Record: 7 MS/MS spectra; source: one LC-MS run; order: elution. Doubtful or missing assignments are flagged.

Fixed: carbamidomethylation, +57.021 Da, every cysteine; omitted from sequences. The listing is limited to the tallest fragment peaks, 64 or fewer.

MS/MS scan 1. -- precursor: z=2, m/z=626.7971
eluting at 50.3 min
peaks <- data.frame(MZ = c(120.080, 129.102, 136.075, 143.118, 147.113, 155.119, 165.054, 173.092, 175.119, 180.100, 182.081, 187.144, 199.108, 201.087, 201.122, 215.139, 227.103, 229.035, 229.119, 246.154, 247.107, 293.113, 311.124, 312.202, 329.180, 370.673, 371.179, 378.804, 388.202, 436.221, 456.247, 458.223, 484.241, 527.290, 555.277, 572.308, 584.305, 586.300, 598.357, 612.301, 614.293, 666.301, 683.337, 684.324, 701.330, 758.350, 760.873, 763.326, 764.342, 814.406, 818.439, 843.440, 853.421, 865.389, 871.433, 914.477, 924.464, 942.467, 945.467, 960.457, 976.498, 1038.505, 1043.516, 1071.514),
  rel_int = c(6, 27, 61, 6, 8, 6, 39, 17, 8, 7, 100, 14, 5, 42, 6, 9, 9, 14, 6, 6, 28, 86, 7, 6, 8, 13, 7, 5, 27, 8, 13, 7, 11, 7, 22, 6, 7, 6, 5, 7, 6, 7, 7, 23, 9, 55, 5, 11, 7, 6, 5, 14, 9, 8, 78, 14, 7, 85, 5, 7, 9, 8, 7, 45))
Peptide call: KMGAPESGLAEY (very high)
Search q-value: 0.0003 | Protein match: Ferritin heavy chain (FTH1, P02794)
Annotation: 182.081 (y(1)), 293.113 (y(2)-H2O), 942.467 (b(10)), 871.433 (b(9)), 136.075 (imm. Y), 758.350 (b(8)), 1071.514 (b(11)), 201.087 (int. AE), 388.202 (b(4)), 555.277 (int. PESGLA), 173.092 (int. AE-CO), 914.477 (a(10)), 843.440 (a(9)), 370.673 (b(8)-H2O 2+), 484.241 (int. PESGL), 853.421 (b(9)-H2O), 701.330 (b(7)), 227.103 (int. PE), 865.389 (y(8)), 436.221 (b(9) 2+), 329.180 (int. SGLA), 311.124 (y(2)), 371.179 (b(4)-NH3), 924.464 (b(10)-H2O), 1043.516 (a(11)), 614.293 (b(6)), 586.300 (a(6)), 199.108 (int. PE-CO)

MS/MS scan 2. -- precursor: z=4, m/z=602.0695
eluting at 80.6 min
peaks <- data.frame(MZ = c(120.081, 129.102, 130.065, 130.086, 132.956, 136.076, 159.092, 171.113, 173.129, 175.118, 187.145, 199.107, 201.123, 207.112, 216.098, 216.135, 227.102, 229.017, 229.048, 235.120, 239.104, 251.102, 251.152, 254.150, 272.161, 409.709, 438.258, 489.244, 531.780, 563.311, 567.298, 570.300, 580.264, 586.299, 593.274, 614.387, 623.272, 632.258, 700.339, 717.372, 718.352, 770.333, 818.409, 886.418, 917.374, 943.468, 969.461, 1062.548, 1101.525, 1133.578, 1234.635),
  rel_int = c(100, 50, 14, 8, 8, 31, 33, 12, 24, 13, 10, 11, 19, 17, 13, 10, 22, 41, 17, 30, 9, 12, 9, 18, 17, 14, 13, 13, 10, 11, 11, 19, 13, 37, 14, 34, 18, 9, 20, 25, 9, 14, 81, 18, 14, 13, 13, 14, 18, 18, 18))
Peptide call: KQQQGFPEILTAGDFEPLKEK via the M+2 peak (high)
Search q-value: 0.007 | Protein match: Myocardin-related transcription factor B (MRTFB, Q9ULH7)
Annotation: 120.081 (b(2)-H2O 2+), 129.102 (y(1)-H2O), 614.387 (y(5)), 717.372 (b(6)), 700.339 (b(6)-NH3), 570.300 (b(5)), 1133.578 (y(10)), 1234.635 (y(11)), 1062.548 (y(9)), 943.468 (b(8)), 567.298 (y(10) 2+), 531.780 (y(9) 2+), 130.086 (y(1)-NH3)

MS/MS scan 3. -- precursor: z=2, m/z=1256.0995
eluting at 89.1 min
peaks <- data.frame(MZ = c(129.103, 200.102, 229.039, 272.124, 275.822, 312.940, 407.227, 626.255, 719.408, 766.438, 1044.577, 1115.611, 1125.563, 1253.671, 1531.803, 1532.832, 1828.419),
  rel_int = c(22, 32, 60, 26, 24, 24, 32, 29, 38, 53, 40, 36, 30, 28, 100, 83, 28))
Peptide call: GDVMSTACGTPGYVAPEVLAQKPY (high)
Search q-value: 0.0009 | Protein match: Calcium/calmodulin-dependent protein kinase type 1D (CAMK1D, Q8IU85)
Annotation: 1531.803 (y(14)), 1044.577 (y(9)), 719.408 (y(6)), 1115.611 (y(10)), 407.227 (y(3)), 272.124 (b(3))

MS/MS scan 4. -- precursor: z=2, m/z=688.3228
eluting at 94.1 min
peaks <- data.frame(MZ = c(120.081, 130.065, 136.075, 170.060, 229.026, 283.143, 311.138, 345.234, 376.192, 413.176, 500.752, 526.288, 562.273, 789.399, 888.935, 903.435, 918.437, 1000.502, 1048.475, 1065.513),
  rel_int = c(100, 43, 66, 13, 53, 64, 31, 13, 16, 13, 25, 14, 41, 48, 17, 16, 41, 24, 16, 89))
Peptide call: FYFENLWSRN (very high)
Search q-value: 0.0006 | Protein match: Calcium/calmodulin-dependent protein kinase type II subunit alpha (CAMK2A, Q9UQM7)
Annotation: 120.081 (imm. F), 1065.513 (y(8)), 136.075 (imm. Y), 283.143 (a(2)), 789.399 (y(6)), 918.437 (y(7)), 562.273 (y(4)), 311.138 (b(2)), 376.192 (y(3)), 1048.475 (y(8)-NH3)

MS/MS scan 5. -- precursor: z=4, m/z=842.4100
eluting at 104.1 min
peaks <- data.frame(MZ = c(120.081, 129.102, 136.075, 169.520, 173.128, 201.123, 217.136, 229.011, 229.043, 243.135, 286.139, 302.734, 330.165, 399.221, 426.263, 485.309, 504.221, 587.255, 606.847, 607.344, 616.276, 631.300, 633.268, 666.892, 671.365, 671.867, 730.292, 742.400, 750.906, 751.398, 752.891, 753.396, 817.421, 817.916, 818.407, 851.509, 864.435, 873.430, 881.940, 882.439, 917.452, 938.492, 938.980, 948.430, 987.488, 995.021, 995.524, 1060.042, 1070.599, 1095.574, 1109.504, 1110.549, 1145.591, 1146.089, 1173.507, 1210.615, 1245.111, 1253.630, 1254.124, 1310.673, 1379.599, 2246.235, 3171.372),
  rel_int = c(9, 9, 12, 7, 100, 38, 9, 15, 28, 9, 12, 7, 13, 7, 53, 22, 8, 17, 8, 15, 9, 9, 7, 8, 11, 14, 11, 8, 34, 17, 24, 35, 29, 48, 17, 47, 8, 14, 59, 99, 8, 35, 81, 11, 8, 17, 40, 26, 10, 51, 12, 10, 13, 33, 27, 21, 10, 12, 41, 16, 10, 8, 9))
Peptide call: SIESDTDLSETAELIEEYEVFDPTRPRPK (very high)
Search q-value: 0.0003 | Protein match: Adenylate kinase isoenzyme 5 (AK5, Q9Y6K8)
Annotation: 173.128 (a(2)), 882.439 (y(14) 2+ isotope), 881.940 (y(14) 2+), 426.263 (y(7) 2+), 817.916 (y(13) 2+ isotope), 851.509 (y(7)), 201.123 (b(2)), 938.492 (y(15) 2+), 753.396 (y(12) 2+ isotope), 1146.089 (y(19) 2+ isotope), 817.421 (y(13) 2+), 752.891 (y(12) 2+), 995.021 (y(16) 2+), 873.430 (y(14)-NH3 2+), 671.867 (y(11) 2+ isotope), 1145.591 (y(19) 2+), 330.165 (b(3)), 1253.630 (y(21) 2+), 136.075 (imm. Y), 671.365 (y(11) 2+), 730.292 (b(7)-H2O), 948.430 (b(9)), 1245.111 (y(21)-NH3 2+), 120.081 (imm. F), 129.102 (y(1)-H2O), 606.847 (y(10) 2+), 633.268 (b(6))

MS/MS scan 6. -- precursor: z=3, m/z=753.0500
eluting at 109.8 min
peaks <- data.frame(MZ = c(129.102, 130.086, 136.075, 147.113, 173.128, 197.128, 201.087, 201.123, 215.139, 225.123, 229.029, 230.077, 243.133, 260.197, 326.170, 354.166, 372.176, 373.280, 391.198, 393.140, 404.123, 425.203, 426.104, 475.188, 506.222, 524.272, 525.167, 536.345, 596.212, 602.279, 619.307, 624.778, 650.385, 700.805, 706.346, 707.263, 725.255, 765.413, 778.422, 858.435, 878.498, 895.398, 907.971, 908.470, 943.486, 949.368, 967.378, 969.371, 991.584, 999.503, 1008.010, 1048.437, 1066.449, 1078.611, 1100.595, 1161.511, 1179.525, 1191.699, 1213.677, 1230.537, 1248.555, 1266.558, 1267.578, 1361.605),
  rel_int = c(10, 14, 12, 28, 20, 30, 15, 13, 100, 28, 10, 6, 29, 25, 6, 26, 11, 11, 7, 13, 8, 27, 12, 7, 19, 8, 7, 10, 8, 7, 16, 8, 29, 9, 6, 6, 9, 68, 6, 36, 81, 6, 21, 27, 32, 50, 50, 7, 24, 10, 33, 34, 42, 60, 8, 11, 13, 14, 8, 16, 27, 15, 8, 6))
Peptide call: ELEAVCQDVLSLLDNYLIK + a sodium ion in place of a proton (+21.982 Da) (site open) (high)
Protein match: 14-3-3 protein gamma (YWHAG, P61981)
Annotation: 215.139 (a(2)), 878.498 (y(7)), 765.413 (y(6)), 1078.611 (y(9)), 967.378 (b(8)), 949.368 (b(8)-H2O), 1066.449 (b(9)), 858.435 (y(14) 2+), 1048.437 (b(9)-H2O), 1008.010 (y(17) 2+), 943.486 (y(16) 2+), 243.133 (b(2)), 650.385 (y(5)), 225.123 (b(2)-H2O), 147.113 (y(1)), 908.470 (y(15) 2+ isotope), 1248.555 (b(11)-H2O), 425.203 (b(4)-H2O), 354.166 (b(3)-H2O), 260.197 (y(2)), 991.584 (y(8)), 907.971 (y(15) 2+), 173.128 (int. LS-CO), 506.222 (int. LDNY), 1266.558 (b(11)), 201.087 (int. EA), 1191.699 (y(10)), 130.086 (y(1)-NH3), 201.123 (int. LS), 393.140 (int. DNY), 1179.525 (b(10)), 426.104 (int. CQD[+21.9819]), 136.075 (imm. Y), 373.280 (y(3)), 1161.511 (b(10)-H2O), 372.176 (b(3)), 129.102 (y(1)-H2O), 536.345 (y(4)), 999.503 (y(17)-NH3 2+), 524.272 (b(5)-H2O), 391.198 (int. NYL), 230.077 (int. DN), 778.422 (y(13) 2+)

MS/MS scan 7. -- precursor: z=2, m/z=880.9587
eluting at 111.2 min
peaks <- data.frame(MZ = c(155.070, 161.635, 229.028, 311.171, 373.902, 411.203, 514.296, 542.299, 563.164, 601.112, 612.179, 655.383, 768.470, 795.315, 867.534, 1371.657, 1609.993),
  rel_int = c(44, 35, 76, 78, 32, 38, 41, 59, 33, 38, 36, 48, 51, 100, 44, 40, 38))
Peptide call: SGVAGGILLVVPNVM[+15.9949]GMM (low); else SGVAGGILLVVPNVMGM[+15.9949]M (very low); else SGVAGGILLVVP[+15.9949]NVMGMM (very low)
Positional isomers that this scan does not fully resolve.
Protein match: Glutaminase kidney isoform, mitochondrial (GLS, O94925)
Annotation under the best match: 542.299 (b(7)), 768.470 (b(9)), 655.383 (b(8)), 867.534 (b(10)), 411.203 (b(6)-H2O)

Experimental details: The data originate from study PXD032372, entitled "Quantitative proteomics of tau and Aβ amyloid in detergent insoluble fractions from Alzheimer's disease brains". The sample under study is from Homo sapiens. Recorded for this sample: material: frontal cortex; clinical group: Alzheimer's disease. The proteins were cleaved with trypsin. Acquisition details: instrument Orbitrap Eclipse, fragmentation HCD.